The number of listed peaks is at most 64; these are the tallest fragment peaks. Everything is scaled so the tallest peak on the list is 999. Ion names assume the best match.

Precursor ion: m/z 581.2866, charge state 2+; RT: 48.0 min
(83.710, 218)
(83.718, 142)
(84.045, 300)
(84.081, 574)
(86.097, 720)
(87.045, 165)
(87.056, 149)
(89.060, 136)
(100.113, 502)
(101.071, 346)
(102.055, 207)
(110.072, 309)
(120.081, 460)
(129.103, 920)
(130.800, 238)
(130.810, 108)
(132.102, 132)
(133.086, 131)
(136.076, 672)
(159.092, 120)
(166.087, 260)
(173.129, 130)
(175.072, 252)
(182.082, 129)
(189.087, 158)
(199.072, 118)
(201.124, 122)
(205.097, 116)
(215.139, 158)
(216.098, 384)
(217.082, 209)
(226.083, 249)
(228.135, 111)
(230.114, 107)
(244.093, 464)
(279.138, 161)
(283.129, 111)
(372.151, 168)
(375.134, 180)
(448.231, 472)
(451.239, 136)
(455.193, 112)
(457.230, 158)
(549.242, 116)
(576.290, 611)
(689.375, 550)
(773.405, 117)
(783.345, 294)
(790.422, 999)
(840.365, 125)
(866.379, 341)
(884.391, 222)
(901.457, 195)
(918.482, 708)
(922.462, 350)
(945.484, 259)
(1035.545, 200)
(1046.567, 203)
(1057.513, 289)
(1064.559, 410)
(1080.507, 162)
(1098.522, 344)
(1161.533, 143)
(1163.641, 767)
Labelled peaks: 205.097 -> y1 +W; 448.231 -> y3 +RS; 576.290 -> y4 +Q; 689.375 -> y5 +L; 790.422 -> y6 +T; 918.482 -> y7 +Q; 244.093 -> b2 +NE; 372.151 -> b3 +Q; 901.457 -> y7-NH3; 226.083 -> b2-H2O; 455.193 -> b4-H2O; 87.056 -> a1; 216.098 -> a2; 84.045 -> Imm-E-H2O; 86.097 -> Imm-L/I; 101.071 -> Imm-Q; 102.055 -> Imm-E; 159.092 -> Imm-W
Match: NEQTLQRSW
Match probability: 99%
Modifications: none | Chemical formula: C49H76N16O17 | Theoretical neutral mass: 1160.5574 Da | Mass error: +1.0 ppm | Share of listed intensity explained: 37% | Cleavages seen: 6 of 8 | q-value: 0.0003 | Source protein: Serine/threonine/tyrosine-interacting-like protein 1 (STYXL1, Q9Y6J8) | Protein's organism: Homo sapiens | Precursor neutral mass: 1160.559 Da | Order taken from the database: N1-E2, R7-S8

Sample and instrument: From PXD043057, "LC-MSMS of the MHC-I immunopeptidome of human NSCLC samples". The biological source of the sample is Homo sapiens. Conditions of this sample: material: lung tumor tissue; clinical group: non-small cell lung carcinoma; extract: MHC class I immunoprecipitation (W6/32), eluted peptides. Protease treatment was omitted before the peptides were measured. Analysis was carried out on orbitrap.